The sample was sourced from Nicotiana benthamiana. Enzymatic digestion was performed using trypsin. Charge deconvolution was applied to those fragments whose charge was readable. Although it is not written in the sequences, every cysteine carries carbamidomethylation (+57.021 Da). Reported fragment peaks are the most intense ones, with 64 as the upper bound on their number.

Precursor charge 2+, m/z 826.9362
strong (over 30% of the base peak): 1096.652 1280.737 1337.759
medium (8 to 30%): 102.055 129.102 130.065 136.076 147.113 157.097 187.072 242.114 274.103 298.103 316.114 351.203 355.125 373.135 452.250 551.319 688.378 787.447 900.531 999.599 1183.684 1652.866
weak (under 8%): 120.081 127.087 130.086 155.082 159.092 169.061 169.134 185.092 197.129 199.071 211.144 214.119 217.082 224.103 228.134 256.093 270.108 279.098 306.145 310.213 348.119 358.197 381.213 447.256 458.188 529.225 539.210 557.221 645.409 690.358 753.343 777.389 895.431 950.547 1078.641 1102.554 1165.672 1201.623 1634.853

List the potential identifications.
[+42.0106]-GSEGPSPVIVHVTGFK (confidence 0.99)

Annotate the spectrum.
mz,ion
1096.652,y10
1280.737,y12
1337.759,y13
688.378,y6
900.531,y8
787.447,y7
298.103,b3-H2O
452.250,y4
1652.866,p
373.135,b4
1183.684,y11
316.114,b3
355.125,b4-H2O
551.319,y5
147.113,y1
157.097,int(PS-CO)
242.114,int(GPS)
274.103,int(SEG)
102.055,immonium E
129.102,y1-H2O
351.203,y3
187.072,b2
999.599,y9
185.092,int(PS)
120.081,immonium F
199.071,int(SE-H2O)
130.086,y1-NH3
197.129,int(PV)
529.225,a6
557.221,b6
169.134,int(PV-CO)
539.210,b6-H2O
155.082,int(GP)
645.409,int(PVIVHV)
1102.554,b11
169.061,b2-H2O
127.087,int(GP-CO)
753.343,b8
310.213,int(PVI)
306.145,int(TGF)
1201.623,b12
1165.672,y11-H2O
217.082,int(SE)
256.093,int(SEG-H2O)
1078.641,y10-H2O
224.103,int(GPS-H2O)
381.213,int(PSPV)